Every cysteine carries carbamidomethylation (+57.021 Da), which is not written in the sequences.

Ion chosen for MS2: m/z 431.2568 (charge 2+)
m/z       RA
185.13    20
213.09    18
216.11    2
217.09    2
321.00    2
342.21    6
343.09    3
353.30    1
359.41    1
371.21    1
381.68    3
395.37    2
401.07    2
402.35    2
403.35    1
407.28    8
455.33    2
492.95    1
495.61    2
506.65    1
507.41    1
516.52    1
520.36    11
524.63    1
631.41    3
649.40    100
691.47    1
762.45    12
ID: VLELYPK
Probability: 0.95
Also possible: -
Modifications: none | Error: -2.0 ppm | Backbone bonds with an ion: 4 of 6 | Measured neutral mass: 860.499 Da | Order not fixed by the main ion series: Y5-K7
Interpreted peaks:
185.13  a2
213.09  b2
342.21  b3
381.68  y6^2
407.28  y3
455.33  b4
520.36  y4
631.41  y5-18
649.40  y5
762.45  y6

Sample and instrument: The study covers Mus musculus and Rattus norvegicus. Sample conditions: material: brain membrane fraction; treatment: affinity purification with anti-TAFA2; method: Orbitrap Elite, CID top10. The protein sample was treated with trypsin for digestion. Ion dissociation was performed by CID. Fragment m/z values are accurate only to about 0.5.